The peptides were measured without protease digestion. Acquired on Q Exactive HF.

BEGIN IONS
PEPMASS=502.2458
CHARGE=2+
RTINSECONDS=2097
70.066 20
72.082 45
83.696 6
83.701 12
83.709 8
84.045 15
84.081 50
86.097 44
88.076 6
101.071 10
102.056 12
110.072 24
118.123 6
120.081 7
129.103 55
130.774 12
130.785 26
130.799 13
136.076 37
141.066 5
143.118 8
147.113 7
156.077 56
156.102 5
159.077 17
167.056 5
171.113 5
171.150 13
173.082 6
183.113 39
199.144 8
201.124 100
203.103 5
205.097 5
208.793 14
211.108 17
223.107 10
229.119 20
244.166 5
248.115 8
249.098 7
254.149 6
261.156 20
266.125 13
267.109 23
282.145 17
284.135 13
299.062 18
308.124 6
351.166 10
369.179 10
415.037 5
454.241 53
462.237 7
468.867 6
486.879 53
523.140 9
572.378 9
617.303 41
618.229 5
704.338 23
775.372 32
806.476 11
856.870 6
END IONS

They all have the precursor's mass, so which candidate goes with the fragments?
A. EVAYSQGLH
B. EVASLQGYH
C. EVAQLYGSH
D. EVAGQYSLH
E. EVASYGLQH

Best fit: E

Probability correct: 99%
Peaks accounted for:
- 72.082: Imm-V
- 84.045: Imm-E-H2O
- 86.097: Imm-L/I
- 101.071: Imm-Q
- 102.056: a1+
- 110.072: Imm-H
- 136.076: Imm-Y
- 141.066: int(AS-H2O)
- 143.118: int(VA-CO)
- 156.077: y1+
- 159.077: int(AS)
- 171.113: int(VA)
- 201.124: a2+
- 211.108: b2-H2O+
- 229.119: b2+
- 266.125: y2-H2O+
- 267.109: y2-NH3+
- 282.145: b3-H2O+
- 284.135: y2+
- 308.124: int(SYG)
- 369.179: b4-H2O+
- 454.241: y4+
- 462.237: int(YGLQ)
- 617.303: y5+
- 704.338: y6+
- 775.372: y7+